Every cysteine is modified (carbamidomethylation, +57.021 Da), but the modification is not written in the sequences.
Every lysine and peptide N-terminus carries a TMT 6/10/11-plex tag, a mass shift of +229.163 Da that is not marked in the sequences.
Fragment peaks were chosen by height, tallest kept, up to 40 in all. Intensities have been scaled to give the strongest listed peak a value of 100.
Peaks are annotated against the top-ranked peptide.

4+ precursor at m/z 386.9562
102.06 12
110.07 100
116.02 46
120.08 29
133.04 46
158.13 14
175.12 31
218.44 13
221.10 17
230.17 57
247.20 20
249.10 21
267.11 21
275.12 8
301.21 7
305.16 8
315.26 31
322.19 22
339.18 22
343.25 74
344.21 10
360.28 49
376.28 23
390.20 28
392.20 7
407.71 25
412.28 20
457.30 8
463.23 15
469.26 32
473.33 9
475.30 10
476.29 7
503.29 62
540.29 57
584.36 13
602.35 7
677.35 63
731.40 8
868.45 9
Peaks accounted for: 175.12 -> y_1 +R, 322.19 -> y_2 +F, 469.26 -> y_3 +F, 540.29 -> y_4 +A, 677.35 -> y_5 +H, 339.18 -> y_5^2, 407.71 -> y_6^2 +H, 343.25 -> b_1 +I, 503.29 -> b_2 +C, 602.35 -> b_3 +V, 731.40 -> b_4 +E, 868.45 -> b_5 +H, 305.16 -> y_2-17, 463.23 -> y_7-18^2, 315.26 -> a_1, 475.30 -> a_2, 249.10 -> int EH-18, 267.11 -> int EH, 275.12 -> int HH, 102.06 -> E immonium, 110.07 -> H immonium, 120.08 -> F immonium, 133.04 -> C(cam) immonium, 230.17 -> tag ion
Putative peptide: ICVEHHAFFR (confidence 99%)
Molecular formula: C68[13C]4H106N19[15N]O16S | Calculated monoisotopic mass: 1543.7921 Da | Matched intensity: 73% | Backbone bonds with an ion: 9 of 9 | Species: Rattus norvegicus | Measured neutral mass: 1543.796 Da | Stretches of unproven order: none

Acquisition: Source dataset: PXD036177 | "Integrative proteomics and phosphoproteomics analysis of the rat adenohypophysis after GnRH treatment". This one is from Rattus norvegicus. Sample conditions: material: adenohypophysis; multiplexed conditions: negative control and GnRH (gonadorelin) treated. Digestion protease: trypsin. Fragmentation by HCD; spectra measured on Q Exactive HF.